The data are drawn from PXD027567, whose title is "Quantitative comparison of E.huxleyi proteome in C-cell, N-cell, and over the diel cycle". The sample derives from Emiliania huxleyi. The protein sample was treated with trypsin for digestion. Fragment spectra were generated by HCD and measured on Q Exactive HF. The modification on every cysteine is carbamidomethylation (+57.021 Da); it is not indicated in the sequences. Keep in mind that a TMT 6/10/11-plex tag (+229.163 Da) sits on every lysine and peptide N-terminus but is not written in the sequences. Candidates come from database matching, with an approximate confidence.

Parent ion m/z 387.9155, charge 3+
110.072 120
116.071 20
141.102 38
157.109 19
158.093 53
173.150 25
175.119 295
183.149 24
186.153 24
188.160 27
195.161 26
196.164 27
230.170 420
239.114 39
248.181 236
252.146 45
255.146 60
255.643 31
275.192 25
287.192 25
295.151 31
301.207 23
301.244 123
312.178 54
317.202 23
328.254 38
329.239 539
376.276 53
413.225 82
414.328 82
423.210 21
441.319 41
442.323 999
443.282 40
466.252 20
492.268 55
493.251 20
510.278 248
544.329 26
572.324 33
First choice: VIPIPTHR
Assignment confidence: 99%
Alternative assignments: none in contention
Mods: only the fixed ones | Error: +1.2 ppm | Bonds covered: 6 of 7 | Protein match: Protein translocase subunit SecA (secA, Q4G377) | Protein positions: 387-394 | Organism: Emiliania huxleyi | Measured neutral mass: 1160.725 Da
Interpreted peaks:
imm(H)	110.07
y1-18	157.11
y1-17	158.09
y1	175.12
intact tag	230.17
int(TH)	239.11
y4(2+)	255.64
y2-17	295.15
a1	301.24
y2	312.18
b1	329.24
y3	413.23
a2	414.33
b2	442.32
y4-18	492.27
y4-17	493.25
y4	510.28